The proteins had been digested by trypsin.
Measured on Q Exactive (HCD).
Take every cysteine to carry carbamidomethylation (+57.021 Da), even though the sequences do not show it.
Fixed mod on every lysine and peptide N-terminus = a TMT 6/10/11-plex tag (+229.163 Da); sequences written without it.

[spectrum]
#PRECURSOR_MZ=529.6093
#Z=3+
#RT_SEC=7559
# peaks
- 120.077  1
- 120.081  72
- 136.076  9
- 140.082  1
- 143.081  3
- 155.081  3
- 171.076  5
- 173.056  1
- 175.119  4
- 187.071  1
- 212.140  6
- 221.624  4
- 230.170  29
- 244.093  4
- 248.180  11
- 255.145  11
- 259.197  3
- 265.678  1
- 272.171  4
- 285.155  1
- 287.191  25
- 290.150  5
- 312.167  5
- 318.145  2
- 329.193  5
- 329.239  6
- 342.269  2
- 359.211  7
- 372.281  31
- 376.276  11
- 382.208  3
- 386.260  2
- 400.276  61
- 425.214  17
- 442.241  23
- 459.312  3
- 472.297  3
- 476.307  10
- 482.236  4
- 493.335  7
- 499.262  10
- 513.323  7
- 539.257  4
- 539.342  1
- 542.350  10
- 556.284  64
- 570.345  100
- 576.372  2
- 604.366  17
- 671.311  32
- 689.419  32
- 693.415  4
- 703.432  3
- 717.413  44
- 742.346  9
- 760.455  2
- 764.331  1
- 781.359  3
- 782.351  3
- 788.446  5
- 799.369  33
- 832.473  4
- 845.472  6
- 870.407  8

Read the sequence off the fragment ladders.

The precursor is at m/z 529.6093, its charge is 3+, and its neutral mass is 1585.806 Da.

y series read C-terminus first; origin at water plus a proton (19.018):
y1 175.119: +156.101 = R
y2 272.171: +97.052 = P
y3 329.193: +57.022 = G
y4 442.241: +113.048 = P(+15.99)
y5 499.262: +57.021 = G
y6 556.284: +57.022 = G
y7 671.311: +115.027 = D
y8 742.346: +71.035 = A
y9 799.369: +57.023 = G
y10 870.407: +71.038 = A
Final y -> MH+: 716.41 = a stretch of undetermined residues

For the b series, read from the N-terminus and start from a proton (1.007):
b1 287.191: +286.184 = G with the terminal +229.16
b2 400.276: +113.085 = L/I
b3 513.323: +113.047 = P(+15.99)
b4 570.345: +57.022 = G
b5 717.413: +147.068 = F
b6 788.446: +71.033 = A
b7 845.472: +57.026 = G

The match is GIP[+15.9949]GFAGADGGP[+15.9949]GPR (calculated mass 1585.805 Da). Telling L from I takes more than these masses.

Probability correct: 0.90
Marked peaks: 120.081 = imm. F; 143.081 = int. P[+15.9949]G-CO; 155.081 = int. GP; 171.076 = int. P[+15.9949]G; 173.056 = int. DG; 175.119 = y1+; 187.071 = int. AD; 221.624 = y4++; 230.170 = tag ion; 244.093 = int. GAD; 255.145 = y2-NH3+; 259.197 = a1+; 272.171 = y2+; 287.191 = b1+; 312.167 = y3-NH3+; 318.145 = int. P[+15.9949]GF; 329.193 = y3+; 372.281 = a2+; 400.276 = b2+; 425.214 = y4-NH3+; 442.241 = y4+; 482.236 = y5-NH3+; 499.262 = y5+; 513.323 = b3+; 539.257 = y6-NH3+; 542.350 = a4+; 556.284 = y6+; 570.345 = b4+; 671.311 = y7+; 689.419 = a5+; 717.413 = b5+; 742.346 = y8+; 760.455 = a6+; 781.359 = y9-H2O+; 788.446 = b6+; 799.369 = y9+; 845.472 = b7+; 870.407 = y10+